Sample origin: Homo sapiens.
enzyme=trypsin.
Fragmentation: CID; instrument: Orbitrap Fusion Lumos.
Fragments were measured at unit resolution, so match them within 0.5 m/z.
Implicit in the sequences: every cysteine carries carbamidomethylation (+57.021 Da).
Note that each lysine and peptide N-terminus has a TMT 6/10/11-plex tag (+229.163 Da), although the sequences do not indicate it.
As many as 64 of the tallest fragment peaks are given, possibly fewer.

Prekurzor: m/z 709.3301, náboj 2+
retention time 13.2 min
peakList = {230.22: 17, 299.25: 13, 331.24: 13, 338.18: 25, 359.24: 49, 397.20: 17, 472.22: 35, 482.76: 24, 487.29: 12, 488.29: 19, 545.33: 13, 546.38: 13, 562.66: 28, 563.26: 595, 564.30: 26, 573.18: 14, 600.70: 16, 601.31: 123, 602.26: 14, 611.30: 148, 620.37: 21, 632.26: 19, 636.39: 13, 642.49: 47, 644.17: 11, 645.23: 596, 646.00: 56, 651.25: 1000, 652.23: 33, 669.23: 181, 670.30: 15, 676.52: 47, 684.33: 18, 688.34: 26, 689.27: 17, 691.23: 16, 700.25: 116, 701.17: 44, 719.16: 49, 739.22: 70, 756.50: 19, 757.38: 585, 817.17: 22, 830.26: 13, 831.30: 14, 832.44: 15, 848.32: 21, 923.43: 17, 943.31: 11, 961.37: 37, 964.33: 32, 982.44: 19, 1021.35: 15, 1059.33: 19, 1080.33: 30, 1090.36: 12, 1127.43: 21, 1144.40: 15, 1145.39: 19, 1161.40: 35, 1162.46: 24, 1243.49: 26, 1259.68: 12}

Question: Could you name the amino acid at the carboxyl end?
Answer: R, that is, arginine.

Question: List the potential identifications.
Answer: EIESS[+79.9663]PQYR
Match confidence: 0.98

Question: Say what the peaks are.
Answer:
m/z 338.18: y2
m/z 563.26: y4
m/z 817.17: y6
m/z 359.24: b1
m/z 472.22: b2
m/z 601.31: b3
m/z 688.34: b4
m/z 1080.33: b7
m/z 1243.49: b8
m/z 632.26: y5-H3PO4
m/z 848.32: y7-H3PO4
m/z 961.37: y8-H3PO4
m/z 757.38: b5-H3PO4
m/z 982.44: b7-H3PO4
m/z 700.25: prec-H2O^2
m/z 564.30: y4 13C
m/z 602.26: b3 13C

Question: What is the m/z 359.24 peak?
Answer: Identity of m/z 359.24: b1 - the first residue (E), charge 1+.

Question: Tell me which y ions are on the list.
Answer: y2, y4 and y6.